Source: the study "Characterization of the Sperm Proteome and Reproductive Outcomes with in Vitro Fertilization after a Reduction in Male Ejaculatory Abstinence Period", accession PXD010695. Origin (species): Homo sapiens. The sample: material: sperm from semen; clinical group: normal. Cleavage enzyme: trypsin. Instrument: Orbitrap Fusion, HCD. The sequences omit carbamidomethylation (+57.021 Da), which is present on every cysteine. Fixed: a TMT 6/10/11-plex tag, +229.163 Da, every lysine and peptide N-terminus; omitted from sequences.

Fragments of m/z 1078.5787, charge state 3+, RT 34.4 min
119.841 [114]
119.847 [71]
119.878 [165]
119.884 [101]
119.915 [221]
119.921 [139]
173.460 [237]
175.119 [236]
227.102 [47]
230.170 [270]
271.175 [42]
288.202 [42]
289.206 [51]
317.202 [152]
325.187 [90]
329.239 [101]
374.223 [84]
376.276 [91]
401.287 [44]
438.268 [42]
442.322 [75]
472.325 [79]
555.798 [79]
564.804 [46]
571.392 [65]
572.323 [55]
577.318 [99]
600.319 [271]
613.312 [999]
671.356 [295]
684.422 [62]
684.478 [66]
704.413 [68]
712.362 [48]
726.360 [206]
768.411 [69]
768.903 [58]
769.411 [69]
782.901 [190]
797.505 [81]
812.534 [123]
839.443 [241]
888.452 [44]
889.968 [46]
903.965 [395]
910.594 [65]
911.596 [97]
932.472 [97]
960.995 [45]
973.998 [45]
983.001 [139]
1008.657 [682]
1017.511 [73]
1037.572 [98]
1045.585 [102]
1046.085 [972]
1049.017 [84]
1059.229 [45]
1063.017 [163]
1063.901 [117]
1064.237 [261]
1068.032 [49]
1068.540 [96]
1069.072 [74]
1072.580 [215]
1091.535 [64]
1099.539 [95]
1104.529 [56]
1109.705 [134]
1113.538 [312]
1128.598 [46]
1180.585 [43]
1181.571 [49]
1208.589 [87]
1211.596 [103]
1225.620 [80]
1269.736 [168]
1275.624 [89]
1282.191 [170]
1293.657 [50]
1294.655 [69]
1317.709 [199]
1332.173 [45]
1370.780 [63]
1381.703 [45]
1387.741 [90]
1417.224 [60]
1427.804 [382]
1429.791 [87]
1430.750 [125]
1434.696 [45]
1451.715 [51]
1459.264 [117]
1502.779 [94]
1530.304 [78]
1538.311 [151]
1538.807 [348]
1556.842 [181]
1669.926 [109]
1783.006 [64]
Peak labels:
- b9++, 613.312
- y9+, 1008.657
- b14++, 903.965
- y13+, 1427.804
- b18++, 1113.538
- b5+, 671.356
- b4+, 600.319
- cleaved tag, 230.170
- b13++, 839.443
- y1+, 175.119
- parent-H2O+++, 1072.580
- b11++, 726.360
- y23++, 1317.709
- b12++, 782.901
- y14+, 1556.842
- y22++, 1282.191
- y11+, 1269.736
- b17++, 1063.017
- b1+, 317.202
- b16++, 983.001
- y10+, 1109.705
- y25++, 1430.750
- y7+, 812.534
- y26++, 1459.264
- y15+, 1669.926
- b20++, 1211.596
- b15++, 932.472
- y8+, 911.596
- int(PVQ), 325.187
- b21++, 1275.624
- b9-NH3+, 1208.589
- b2+, 374.223
- b9+, 1225.620
- b8++, 555.798
- y4+, 472.325
- b26++, 1530.304
- b6+ 13C, 769.411
- b6+, 768.411
- y6+, 684.478
- y5+, 571.392
- y16+, 1783.006
- y12+, 1370.780
- b24++, 1417.224
- b18-H2O++, 1104.529
- a4+, 572.323
- a1+, 289.206
- b11+, 1451.715
- int(PE), 227.102
- b11-NH3+, 1434.696
- b16-H2O++, 973.998
- b22++, 1332.173
- b23++, 1381.703
- y3+, 401.287
- y2+, 288.202
- int(PVQL), 438.268
- y2-NH3+, 271.175
Leading candidate: SGPEAPWRDPELLEGTCTPVQLVALIR (99%)
Mods: only the fixed ones
Elemental formula: C141[13C]4H234N37[15N]O43S
Mass error: +0.8 ppm
Share of listed intensity explained: 62%
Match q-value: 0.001
Species: Homo sapiens
Measured neutral mass: 3232.714 Da
Residues the ladder does not order: P3-E4, W7-R8, P10-E11